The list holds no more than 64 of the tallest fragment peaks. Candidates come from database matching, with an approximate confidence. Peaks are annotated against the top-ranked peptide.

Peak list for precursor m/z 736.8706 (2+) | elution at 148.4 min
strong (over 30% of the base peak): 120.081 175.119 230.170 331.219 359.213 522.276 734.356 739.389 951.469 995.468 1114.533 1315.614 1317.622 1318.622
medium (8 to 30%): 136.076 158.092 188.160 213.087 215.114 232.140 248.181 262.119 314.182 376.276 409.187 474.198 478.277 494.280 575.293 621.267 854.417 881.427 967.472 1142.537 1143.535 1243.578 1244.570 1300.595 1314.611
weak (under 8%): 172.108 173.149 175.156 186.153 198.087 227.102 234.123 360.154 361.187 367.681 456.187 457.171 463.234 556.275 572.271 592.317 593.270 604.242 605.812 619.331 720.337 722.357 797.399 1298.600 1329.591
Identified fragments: imm. F 120.081, imm. Y 136.076, y1-NH3+ 158.092, y1+ 175.119, internal PD 213.087, y2-NH3+ 215.114, intact tag 230.170, y2+ 232.140, internal FN-CO 234.123, internal FN 262.119, y3-NH3+ 314.182, a1+ 331.219, b1+ 359.213, internal PDF 360.154, internal NFV 361.187, internal FNF 409.187, internal PDFN 474.198, y4+ 478.277, a2+ 494.280, b2+ 522.276, y5-NH3+ 575.293, y5+ 592.317, b3+ 619.331, internal PDFNF 621.267, internal PDFNFV 720.337, y6-NH3+ 722.357, b4+ 734.356, y6+ 739.389, y7+ 854.417, b5+ 881.427, y8+ 951.469, a6+ 967.472, b6+ 995.468, y9+ 1114.533, b7+ 1142.537, b7+ 13C 1143.535
Possible identities: {"[TMT6plex]-EYPDFNFVGR": "99%"}
Mods: a TMT 6/10/11-plex tag on the N-terminus | Error: -2.2 ppm | Intensity explained: 78% | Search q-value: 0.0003 | Source protein: KH domain-containing RNA-binding protein QKI (QKI, Q96PU8) | Residues: 92-101 | Measured neutral mass: 1471.727 Da | Order not fixed by the main ion series: none

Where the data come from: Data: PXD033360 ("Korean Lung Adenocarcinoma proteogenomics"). Sample organism: Homo sapiens. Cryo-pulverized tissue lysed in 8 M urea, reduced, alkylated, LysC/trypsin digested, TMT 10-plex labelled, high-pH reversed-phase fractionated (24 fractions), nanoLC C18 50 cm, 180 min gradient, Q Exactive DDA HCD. Experimental condition: material: lung tissue; clinical group: never-smoker lung adenocarcinoma without EGFR or ALK alteration; extract: tryptic peptides, high-pH reversed-phase fraction, global proteome; fraction: 10. Enzymatic digestion was performed using trypsin. The peptide ions were fragmented by HCD; the mass spectrometer was Q Exactive.